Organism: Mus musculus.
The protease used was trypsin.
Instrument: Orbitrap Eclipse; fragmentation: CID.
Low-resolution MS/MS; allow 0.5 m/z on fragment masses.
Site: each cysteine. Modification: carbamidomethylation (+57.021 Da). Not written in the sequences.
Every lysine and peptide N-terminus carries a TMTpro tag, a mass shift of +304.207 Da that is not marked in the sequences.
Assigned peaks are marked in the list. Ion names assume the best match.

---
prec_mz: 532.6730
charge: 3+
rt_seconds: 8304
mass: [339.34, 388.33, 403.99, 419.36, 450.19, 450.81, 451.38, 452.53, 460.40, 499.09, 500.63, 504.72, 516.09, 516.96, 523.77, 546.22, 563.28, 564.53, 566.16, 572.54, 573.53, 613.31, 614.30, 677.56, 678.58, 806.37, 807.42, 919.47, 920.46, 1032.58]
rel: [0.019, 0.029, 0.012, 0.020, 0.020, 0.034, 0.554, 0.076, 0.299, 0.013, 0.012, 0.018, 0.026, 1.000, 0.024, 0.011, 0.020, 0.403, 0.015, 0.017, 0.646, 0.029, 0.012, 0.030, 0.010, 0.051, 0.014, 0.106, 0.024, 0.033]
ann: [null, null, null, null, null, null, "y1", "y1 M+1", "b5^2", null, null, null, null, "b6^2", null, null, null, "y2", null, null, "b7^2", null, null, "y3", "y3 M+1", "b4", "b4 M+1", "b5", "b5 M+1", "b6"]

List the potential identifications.
SIWDLLLK
ID confidence: high
Alternative assignments: FLQPELIK [very low]
The fragments do not clearly separate these candidates.

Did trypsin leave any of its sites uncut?
None present.

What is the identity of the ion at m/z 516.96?
The annotation at m/z 516.96 is b6^2, which stands for the first 6 residues (SIWDLL), charge 2+.

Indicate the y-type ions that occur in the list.
y1, y2 and y3.